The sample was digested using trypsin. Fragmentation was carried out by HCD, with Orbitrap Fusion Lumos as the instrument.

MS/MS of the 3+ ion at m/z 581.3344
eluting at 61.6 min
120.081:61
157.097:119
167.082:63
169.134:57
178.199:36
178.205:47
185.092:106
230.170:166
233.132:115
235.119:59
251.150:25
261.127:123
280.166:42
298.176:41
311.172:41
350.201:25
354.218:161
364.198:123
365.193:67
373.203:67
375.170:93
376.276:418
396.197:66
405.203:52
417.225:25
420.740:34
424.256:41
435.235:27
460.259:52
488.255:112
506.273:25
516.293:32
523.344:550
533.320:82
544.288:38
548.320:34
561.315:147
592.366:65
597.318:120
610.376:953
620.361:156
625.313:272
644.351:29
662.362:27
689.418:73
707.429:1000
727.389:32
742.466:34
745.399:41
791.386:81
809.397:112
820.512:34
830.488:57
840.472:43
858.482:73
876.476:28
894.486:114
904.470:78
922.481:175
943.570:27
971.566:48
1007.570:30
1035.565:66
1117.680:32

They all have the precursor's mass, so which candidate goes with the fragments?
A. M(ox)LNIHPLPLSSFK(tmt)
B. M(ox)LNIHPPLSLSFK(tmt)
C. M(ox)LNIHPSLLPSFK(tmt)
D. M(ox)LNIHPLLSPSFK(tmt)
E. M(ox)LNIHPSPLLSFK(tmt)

Answer: C (M(ox)LNIHPSLLPSFK(tmt)). Matched b and y fragment ions: 8 for A, 8 for B, 15 for C, 11 for D and 10 for E.

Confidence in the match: 0.99
Annotated peaks: 120.08 = immonium F, 157.10 = int(PS-CO), 167.08 = int(PS-H2O), 185.09 = int(PS), 230.17 = cleaved tag, 233.13 = a2+, 235.12 = int(HP), 251.15 = int(IH), 261.13 = b2+, 280.17 = int(PSL-H2O), 298.18 = int(PSL), 311.17 = b3-CH4SO+, 354.22 = y4++, 365.19 = int(NIH), 375.17 = b3+, 376.28 = y1+, 396.20 = b7-H2O++, 405.20 = b7++, 424.26 = b4-CH4SO+, 435.24 = int(IHPS), 460.26 = a4+, 488.26 = b4+, 523.34 = y2+, 561.32 = b5-CH4SO+, 592.37 = y3-H2O+, 597.32 = a5+, 610.38 = y3+, 625.31 = b5+, 689.42 = y4-H2O+, 707.43 = y4+, 745.40 = b7-CH4SO+, 791.39 = b7-H2O+, 809.40 = b7+, 820.51 = y5+, 858.48 = b8-CH4SO+, 894.49 = a8+, 904.47 = b8-H2O+, 922.48 = b8+, 971.57 = b9-CH4SO+, 1007.57 = a9+, 1035.57 = b9+, 1117.68 = y8+